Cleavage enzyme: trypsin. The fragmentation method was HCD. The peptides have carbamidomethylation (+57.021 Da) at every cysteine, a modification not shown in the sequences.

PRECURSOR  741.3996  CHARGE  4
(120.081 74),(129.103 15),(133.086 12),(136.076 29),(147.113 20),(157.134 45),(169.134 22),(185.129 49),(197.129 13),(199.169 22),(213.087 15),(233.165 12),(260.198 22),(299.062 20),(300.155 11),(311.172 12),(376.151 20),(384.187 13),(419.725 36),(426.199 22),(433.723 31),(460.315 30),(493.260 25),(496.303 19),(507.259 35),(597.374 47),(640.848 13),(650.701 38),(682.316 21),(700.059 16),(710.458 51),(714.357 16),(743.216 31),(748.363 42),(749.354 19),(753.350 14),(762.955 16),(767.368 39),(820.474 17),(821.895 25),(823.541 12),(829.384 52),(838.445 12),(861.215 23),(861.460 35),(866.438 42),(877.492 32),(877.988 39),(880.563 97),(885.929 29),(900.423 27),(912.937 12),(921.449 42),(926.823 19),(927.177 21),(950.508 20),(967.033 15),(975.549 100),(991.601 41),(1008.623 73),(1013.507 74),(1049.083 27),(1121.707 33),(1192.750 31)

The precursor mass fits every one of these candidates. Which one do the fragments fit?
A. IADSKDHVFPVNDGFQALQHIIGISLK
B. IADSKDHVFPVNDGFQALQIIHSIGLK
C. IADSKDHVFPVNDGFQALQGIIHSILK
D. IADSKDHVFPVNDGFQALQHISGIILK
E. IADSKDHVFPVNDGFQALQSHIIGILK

Which one? C, IADSKDHVFPVNDGFQALQGIIHSILK. Matched b and y ions stand at 27 for A, 26 for B, 29 for C, 26 for D and 26 for E.

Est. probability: 0.99
Annotated peaks: 120.081 immonium F | 129.103 y1-H2O | 147.113 y1 | 157.134 a2 | 169.134 internal PV-CO | 185.129 b2 | 197.129 internal PV | 260.198 y2 | 300.155 b3 | 311.172 internal PVN | 384.187 b7++ | 426.199 internal PVND | 433.723 b8++ | 460.315 y4 | 496.303 y9-NH3++ | 507.259 b9++ | 597.374 y5 | 650.701 y18+++ | 710.458 y6 | 748.363 b14++ | 749.354 b7-H2O | 762.955 y14++ | 767.368 b7 | 821.895 b15++ | 823.541 y7 | 838.445 a8 | 866.438 b8 | 877.492 y16++ | 877.988 y16++ iso1 | 880.563 y8 | 885.929 b16++ | 912.937 b17-NH3++ | 921.449 b17++ | 926.823 y25+++ | 950.508 y26+++ | 967.033 y18-NH3++ | 975.549 y18++ | 991.601 y9-NH3 | 1008.623 y9 | 1013.507 b9 | 1049.083 y19++ | 1121.707 y10 | 1192.750 y11